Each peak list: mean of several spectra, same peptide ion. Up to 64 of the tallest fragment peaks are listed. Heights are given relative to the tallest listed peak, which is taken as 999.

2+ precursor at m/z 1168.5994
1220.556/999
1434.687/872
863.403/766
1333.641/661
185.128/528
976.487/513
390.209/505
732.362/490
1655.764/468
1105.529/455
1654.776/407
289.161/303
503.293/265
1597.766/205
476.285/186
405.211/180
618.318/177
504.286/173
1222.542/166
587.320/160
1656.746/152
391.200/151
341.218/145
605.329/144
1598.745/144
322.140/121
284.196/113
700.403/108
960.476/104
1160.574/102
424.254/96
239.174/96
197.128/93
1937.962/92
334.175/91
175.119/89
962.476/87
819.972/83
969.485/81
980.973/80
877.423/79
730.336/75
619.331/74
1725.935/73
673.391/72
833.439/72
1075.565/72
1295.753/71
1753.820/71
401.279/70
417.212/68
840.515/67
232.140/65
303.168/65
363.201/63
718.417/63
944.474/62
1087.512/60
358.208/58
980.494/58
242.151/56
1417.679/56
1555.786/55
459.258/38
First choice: VAAKLAVGY(+28.99)TLDELMNDITGGR
Posterior probability: 99%
Not ruled out: n/a
PTMs: nitrosylation on Y9 | Molecular formula: C100H166N28O34S | Share of listed intensity explained: 58% | From protein: Carbamoyl phosphate synthase large chain (carB, P00968) | Location: 322-343 | Taxon: Escherichia coli
Fragment annotation:
1220.556/999 (y11)
1434.687/872 (y13)
863.403/766 (y8)
1333.641/661 (y12)
185.128/528 (LA internal)
976.487/513 (y9)
390.209/505 (y4)
732.362/490 (y7)
1655.764/468 (n/a)
1105.529/455 (y10)
1654.776/407 (n/a)
289.161/303 (y3)
503.293/265 (y5)
1597.766/205 (n/a)
476.285/186 (n/a)
405.211/180 (n/a)
618.318/177 (y6)
504.286/173 (n/a)
1222.542/166 (n/a)
587.320/160 (n/a)
1656.746/152 (n/a)
391.200/151 (n/a)
341.218/145 (LAVG internal)
605.329/144 (n/a)
1598.745/144 (n/a)
322.140/121 (n/a)
284.196/113 (LAV internal)
700.403/108 (n/a)
960.476/104 (n/a)
1160.574/102 (n/a)
424.254/96 (n/a)
239.174/96 (n/a)
197.128/93 (n/a)
1937.962/92 (n/a)
334.175/91 (n/a)
175.119/89 (y1)
962.476/87 (n/a)
819.972/83 (n/a)
969.485/81 (n/a)
980.973/80 (n/a)
877.423/79 (n/a)
730.336/75 (n/a)
619.331/74 (y6 13C)
1725.935/73 (n/a)
673.391/72 (n/a)
833.439/72 (n/a)
1075.565/72 (n/a)
1295.753/71 (n/a)
1753.820/71 (n/a)
401.279/70 (n/a)
417.212/68 (n/a)
840.515/67 (n/a)
232.140/65 (y2)
303.168/65 (n/a)
363.201/63 (n/a)
718.417/63 (n/a)
944.474/62 (n/a)
1087.512/60 (y10-H2O)
358.208/58 (n/a)
980.494/58 (n/a)
242.151/56 (b3)
1417.679/56 (n/a)
1555.786/55 (n/a)
459.258/38 (n/a)

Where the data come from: This one is from Escherichia coli. Fragmentation used: HCD.